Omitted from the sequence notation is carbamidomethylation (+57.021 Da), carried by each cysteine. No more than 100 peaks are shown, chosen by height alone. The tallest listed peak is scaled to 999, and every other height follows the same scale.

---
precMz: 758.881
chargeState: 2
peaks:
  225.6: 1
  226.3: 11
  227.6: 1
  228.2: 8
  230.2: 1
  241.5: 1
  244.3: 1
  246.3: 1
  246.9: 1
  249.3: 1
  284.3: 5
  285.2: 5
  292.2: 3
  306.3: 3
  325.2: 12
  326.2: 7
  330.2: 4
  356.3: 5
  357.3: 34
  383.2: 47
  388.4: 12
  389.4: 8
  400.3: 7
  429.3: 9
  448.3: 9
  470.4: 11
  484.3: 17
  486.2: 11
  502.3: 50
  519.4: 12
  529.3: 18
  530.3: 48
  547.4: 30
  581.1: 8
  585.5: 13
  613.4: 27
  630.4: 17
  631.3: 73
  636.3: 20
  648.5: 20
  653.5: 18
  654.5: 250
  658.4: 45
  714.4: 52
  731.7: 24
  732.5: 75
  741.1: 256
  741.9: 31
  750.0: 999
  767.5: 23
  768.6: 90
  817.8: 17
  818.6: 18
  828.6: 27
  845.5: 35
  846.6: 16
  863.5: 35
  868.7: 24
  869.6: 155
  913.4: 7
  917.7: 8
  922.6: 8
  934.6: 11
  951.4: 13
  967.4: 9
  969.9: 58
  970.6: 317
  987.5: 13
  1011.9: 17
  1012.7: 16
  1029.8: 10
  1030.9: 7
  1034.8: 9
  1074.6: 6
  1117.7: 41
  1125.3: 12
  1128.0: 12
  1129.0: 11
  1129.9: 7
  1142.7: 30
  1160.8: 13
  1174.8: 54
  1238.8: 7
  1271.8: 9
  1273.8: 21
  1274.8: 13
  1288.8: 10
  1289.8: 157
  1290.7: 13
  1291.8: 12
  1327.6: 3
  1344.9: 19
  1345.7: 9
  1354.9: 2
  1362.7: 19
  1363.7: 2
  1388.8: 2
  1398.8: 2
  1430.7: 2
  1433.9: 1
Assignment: QVDGFTTNPSLMAK[Label:13C(6)15N(2)], 0.99
Modified residues: a heavy SILAC label on K14 | Chemical formula: C59[13C]6H105N15[15N]2O22S | Matched intensity: 67% | Bonds covered: 8 of 13 | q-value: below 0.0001 | Protein match: Transaldolase (NWMN_1672, A0A0H3K955) | Location: 26-39 | Taxon: Staphylococcus aureus | Observed mass: 1515.747 Da | Residues whose order the peaks leave open: Q1-V2, P9-L11, M12-K14
Fragment matches:
357.3: y3
383.2: b4-NH3
530.3: b5-NH3
547.4: b5
631.3: b6-NH3
654.5: y6
732.5: b7-NH3
750.0: precursor-H2O^2
768.6: y7
845.5: b8-H2O
846.6: b8-H2O 13C
863.5: b8
869.6: y8
970.6: y9
1117.7: y10
1142.7: b11-H2O
1174.8: y11
1273.8: b12-H2O
1289.8: y12
1290.7: y12 13C

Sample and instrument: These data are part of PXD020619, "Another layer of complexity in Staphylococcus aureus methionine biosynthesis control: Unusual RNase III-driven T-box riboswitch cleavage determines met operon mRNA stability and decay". Sample origin: Staphylococcus aureus subsp. aureus str. Newman. Conditions of this sample: strain: Newman; material: cells; medium: chemically defined medium without methionine; treatment: methionine addition after methionine deprivation; dose: 10 mM methionine. The protease here was trypsin. Low-resolution MS/MS; allow 0.5 m/z on fragment masses.